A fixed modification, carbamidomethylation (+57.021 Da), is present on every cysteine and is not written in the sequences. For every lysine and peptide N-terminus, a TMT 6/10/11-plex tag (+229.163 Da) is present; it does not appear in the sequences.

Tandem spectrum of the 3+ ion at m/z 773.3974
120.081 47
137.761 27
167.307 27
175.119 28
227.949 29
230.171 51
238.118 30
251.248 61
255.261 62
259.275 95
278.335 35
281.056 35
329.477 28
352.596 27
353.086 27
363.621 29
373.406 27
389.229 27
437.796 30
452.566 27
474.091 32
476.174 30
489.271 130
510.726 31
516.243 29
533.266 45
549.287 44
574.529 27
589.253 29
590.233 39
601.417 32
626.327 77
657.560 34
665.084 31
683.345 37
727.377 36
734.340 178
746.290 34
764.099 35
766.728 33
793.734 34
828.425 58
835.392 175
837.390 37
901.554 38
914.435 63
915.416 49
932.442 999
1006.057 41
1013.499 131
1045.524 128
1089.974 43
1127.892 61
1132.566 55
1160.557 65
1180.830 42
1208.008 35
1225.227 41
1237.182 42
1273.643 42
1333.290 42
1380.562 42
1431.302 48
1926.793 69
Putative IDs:
1. QMHTTANFLLPTGGSPSSSR, very strong
Modified residues: only the fixed ones | Error: +0.7 ppm | Species: Mytilus galloprovincialis | Observed mass: 2317.170 Da | Order taken from the database: Q1-M2, A6-N7, G13-S15, P16-S19
Labelled peaks: y10 932.442 | y8 734.340 | y9 835.392 | b7 1013.499 | b2 489.271 | y11 1045.524 | b3 626.327 | b8 1160.557 | y10-H2O 914.435 | b5 828.425 | intact tag 230.171 | y10-NH3 915.416 | imm. F 120.081 | y5 533.266 | b9 1273.643 | b4 727.377 | y5-NH3 516.243 | y1 175.119

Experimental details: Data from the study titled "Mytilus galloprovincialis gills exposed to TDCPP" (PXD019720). The sample is from Mytilus galloprovincialis. Sample details: run type: fraction series; material: gills; mixed conditions: control, solvent control (acetone) and TDCPP 10 µg/L at 7 and 28 days; extract: high pH reversed-phase peptide fraction; fraction: fraction 8. Proteolysis was carried out with trypsin. The instrument was LTQ Orbitrap Elite.